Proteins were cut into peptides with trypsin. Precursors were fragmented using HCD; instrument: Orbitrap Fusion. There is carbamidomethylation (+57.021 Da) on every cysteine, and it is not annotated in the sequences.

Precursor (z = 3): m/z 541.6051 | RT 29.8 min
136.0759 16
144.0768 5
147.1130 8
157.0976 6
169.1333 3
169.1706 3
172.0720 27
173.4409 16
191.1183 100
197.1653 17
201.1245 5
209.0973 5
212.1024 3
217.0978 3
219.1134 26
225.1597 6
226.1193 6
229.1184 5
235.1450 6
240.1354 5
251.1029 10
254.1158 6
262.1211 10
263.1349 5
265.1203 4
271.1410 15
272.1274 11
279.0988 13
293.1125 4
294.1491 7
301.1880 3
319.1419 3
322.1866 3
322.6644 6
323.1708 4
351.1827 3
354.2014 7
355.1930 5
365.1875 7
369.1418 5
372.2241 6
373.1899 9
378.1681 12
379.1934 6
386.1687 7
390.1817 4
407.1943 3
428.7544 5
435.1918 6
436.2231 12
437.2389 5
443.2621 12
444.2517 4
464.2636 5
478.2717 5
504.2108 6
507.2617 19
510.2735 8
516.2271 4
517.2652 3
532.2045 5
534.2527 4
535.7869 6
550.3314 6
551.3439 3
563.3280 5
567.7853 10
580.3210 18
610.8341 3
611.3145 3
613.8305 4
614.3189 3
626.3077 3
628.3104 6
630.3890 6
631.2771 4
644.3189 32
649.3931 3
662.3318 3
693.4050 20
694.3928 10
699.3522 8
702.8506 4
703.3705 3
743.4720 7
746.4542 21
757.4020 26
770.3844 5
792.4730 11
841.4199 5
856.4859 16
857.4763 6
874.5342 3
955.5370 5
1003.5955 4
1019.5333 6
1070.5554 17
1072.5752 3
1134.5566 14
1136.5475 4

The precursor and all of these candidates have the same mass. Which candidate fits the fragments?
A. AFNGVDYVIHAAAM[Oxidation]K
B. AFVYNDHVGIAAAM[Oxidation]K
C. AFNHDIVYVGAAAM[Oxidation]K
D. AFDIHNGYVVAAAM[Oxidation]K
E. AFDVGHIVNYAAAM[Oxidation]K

A. b and y ions matched: 16 for A, 7 for B, 7 for C, 7 for D and 7 for E.

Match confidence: confident
Fragment ions: {"Y immonium": 136.0759, "y(1)": 147.1130, "a(2)": 191.1183, "b(2)": 219.1134, "internal-NGV": 271.1410, "y(2)": 294.1491, "y(3)-CH4SO": 301.1880, "internal-FNG": 319.1419, "internal-IHA": 322.1866, "y(6)^2": 322.6644, "y(3)": 365.1875, "y(4)-CH4SO": 372.2241, "internal-VDY": 378.1681, "internal-NGVD": 386.1687, "b(4)": 390.1817, "internal-GVDY": 435.1918, "y(4)": 436.2231, "y(5)-CH4SO": 443.2621, "y(9)-CH4SO^2": 478.2717, "y(5)": 507.2617, "y(9)^2": 510.2735, "y(10)-CH4SO^2": 535.7869, "y(10)^2": 567.7853, "y(6)-CH4SO": 580.3210, "y(6)": 644.3189, "y(7)-CH4SO": 693.4050, "y(13)^2": 702.8506, "y(7)": 757.4020, "y(8)-CH4SO": 792.4730, "y(8)": 856.4859, "y(9)-CH4SO": 955.5370, "y(9)": 1019.5333, "y(10)": 1134.5566}